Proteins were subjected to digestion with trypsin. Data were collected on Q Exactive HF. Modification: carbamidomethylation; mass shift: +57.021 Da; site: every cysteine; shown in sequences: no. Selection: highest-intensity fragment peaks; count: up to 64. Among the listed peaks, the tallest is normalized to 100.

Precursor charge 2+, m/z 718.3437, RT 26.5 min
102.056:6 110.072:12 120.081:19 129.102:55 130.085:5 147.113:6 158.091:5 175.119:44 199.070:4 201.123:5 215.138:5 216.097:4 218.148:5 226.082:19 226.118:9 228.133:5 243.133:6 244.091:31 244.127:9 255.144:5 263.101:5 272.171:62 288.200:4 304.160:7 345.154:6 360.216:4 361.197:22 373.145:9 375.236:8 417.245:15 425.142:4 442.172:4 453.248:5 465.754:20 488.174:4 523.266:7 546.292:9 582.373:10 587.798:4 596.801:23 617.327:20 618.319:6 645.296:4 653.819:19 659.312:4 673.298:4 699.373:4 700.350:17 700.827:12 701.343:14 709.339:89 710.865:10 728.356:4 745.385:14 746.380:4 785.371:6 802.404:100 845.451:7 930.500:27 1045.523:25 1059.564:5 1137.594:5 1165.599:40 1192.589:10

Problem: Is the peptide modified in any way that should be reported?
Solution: No reportable modification.

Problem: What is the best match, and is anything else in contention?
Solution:
1. ENFDKGQAELER	99%

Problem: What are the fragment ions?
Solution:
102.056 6 a1
110.072 12 unassigned
120.081 19 F immonium
129.102 55 unassigned
130.085 5 unassigned
147.113 6 unassigned
158.091 5 y1-NH3
175.119 44 y1
199.070 4 unassigned
201.123 5 unassigned
215.138 5 int. EL-CO
216.097 4 a2
218.148 5 unassigned
226.082 19 b2-H2O
226.118 9 unassigned
228.133 5 unassigned
243.133 6 int. EL
244.091 31 b2
244.127 9 int. DK
255.144 5 unassigned
263.101 5 int. FD
272.171 62 unassigned
288.200 4 unassigned
304.160 7 y2
345.154 6 unassigned
360.216 4 unassigned
361.197 22 unassigned
373.145 9 b3-H2O
375.236 8 unassigned
417.245 15 y3
425.142 4 unassigned
442.172 4 unassigned
453.248 5 unassigned
465.754 20 y8^2
488.174 4 b4-H2O
523.266 7 y9^2
546.292 9 y4
582.373 10 unassigned
587.798 4 y10-H2O^2
596.801 23 y10^2
617.327 20 y5
618.319 6 unassigned
645.296 4 unassigned
653.819 19 y11^2
659.312 4 unassigned
673.298 4 b6-H2O
699.373 4 unassigned
700.350 17 unassigned
700.827 12 unassigned
701.343 14 unassigned
709.339 89 prec-H2O^2
710.865 10 unassigned
728.356 4 y6-NH3
745.385 14 y6
746.380 4 unassigned
785.371 6 y7-NH3
802.404 100 y7
845.451 7 unassigned
930.500 27 y8
1045.523 25 y9
1059.564 5 unassigned
1137.594 5 unassigned
1165.599 40 unassigned
1192.589 10 y10

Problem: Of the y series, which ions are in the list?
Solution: y1, y2, y3, y4, y5, y6, y7, y8, y9, y10 and y11.

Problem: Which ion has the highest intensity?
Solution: The peak at m/z 802.404 is y7: the last 7 residues (GQAELER), charge 1+.

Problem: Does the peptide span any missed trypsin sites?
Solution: The missed-cleavage count is 1, with no cut after K5.

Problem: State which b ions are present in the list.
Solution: b2.